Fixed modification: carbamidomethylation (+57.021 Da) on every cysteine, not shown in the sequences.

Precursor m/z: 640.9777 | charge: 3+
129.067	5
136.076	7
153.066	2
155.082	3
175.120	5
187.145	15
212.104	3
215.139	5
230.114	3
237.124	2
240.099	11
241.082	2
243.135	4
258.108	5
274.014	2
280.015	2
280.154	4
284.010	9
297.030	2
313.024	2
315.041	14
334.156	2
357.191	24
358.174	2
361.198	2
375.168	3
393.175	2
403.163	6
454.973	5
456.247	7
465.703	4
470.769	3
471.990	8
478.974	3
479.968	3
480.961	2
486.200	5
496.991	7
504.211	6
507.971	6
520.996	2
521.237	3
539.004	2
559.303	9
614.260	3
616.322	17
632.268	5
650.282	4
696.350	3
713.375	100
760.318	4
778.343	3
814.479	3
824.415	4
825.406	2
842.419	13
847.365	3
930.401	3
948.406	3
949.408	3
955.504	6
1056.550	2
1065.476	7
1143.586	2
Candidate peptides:
1. Q(+0.98)QYTQQSTLEPGPTWR [weak]
2. QQ(+0.98)YTQQSTLEPGPTWR [very weak]
3. QQYTQ(+0.98)QSTLEPGPTWR [very weak]
Taxon: Homo sapiens
Fragment matches for the leading candidate:
175.120 y1+
361.198 y2+
559.303 y4+
280.154 y4++
616.322 y5+
713.375 y6+
357.191 y6++
842.419 y7+
955.504 y8+
1056.550 y9+
1143.586 y10+
258.108 b2+
650.282 b5+
778.343 b6+
696.350 y6-NH3+
824.415 y7-H2O+
240.099 b2-H2O+
241.082 b2-NH3+
403.163 b3-H2O+
504.211 b4-H2O+
632.268 b5-H2O+
847.365 b7-H2O+
948.406 b8-H2O+
230.114 a2+
393.175 a3+
155.082 int. PG
187.145 int. TL-CO
215.139 int. TL
243.135 int. LE
358.174 int. TQQ
521.237 int. QYTQ
136.076 Y immonium
949.408 b8-H2O+ isotope

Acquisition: The sample derives from Homo sapiens. Fragmentation was carried out by HCD.